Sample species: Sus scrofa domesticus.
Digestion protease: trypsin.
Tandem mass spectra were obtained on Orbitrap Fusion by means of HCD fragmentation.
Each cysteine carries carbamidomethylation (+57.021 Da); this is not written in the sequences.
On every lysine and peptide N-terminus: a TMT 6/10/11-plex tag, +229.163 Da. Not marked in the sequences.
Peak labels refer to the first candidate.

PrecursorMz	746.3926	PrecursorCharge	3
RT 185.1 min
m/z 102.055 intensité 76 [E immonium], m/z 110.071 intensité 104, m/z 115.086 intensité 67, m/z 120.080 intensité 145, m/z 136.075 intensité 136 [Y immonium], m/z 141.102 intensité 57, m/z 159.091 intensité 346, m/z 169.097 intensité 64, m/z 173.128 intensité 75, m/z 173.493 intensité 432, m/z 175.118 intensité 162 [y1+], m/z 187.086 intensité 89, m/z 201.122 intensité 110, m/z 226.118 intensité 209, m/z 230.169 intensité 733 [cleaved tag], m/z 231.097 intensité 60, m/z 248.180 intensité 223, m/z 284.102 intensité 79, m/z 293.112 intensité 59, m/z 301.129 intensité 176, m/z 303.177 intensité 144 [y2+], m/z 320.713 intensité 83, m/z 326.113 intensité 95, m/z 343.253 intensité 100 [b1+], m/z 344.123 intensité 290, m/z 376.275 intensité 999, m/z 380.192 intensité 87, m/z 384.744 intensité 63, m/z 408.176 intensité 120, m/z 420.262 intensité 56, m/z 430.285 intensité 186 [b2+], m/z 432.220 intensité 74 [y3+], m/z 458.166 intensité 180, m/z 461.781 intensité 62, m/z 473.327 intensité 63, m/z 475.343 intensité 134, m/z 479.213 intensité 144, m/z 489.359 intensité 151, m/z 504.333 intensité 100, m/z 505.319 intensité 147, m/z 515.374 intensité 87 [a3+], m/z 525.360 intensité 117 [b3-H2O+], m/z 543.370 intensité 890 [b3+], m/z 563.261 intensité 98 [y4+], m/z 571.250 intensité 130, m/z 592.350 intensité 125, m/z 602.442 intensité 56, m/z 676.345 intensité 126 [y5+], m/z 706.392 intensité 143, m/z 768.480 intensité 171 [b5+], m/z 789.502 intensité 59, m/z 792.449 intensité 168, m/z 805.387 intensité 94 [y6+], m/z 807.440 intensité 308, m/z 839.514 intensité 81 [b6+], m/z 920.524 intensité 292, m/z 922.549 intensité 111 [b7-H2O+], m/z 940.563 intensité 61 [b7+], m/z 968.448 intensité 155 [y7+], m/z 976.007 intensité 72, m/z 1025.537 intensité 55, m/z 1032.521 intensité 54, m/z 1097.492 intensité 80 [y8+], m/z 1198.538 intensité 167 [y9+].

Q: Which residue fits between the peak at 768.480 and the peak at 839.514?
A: The residue matching the gap of 71.034 is alanine (A), residue mass 71.037.

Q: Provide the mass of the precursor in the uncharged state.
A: The neutral mass is 2236.156 Da, from (m/z − 1.00728) × 3.

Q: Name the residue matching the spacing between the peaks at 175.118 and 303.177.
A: Delta = 128.059; match: glutamine (Q) (residue mass 128.059).

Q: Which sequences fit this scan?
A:
- LSIPQATVTEYEIMEQR: firm

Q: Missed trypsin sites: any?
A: None were missed.

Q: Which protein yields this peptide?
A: Dystrophin (DMD, Q5GN48), residues 958 to 974 (other genes whose proteins hold it: 8).

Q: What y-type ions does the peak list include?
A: y1, y2, y3, y4, y5, y6, y7, y8 and y9.

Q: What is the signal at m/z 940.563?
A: The peak at m/z 940.563 is the ion b7+, which here means the first 7 residues (LSIPQAT), charge 1+.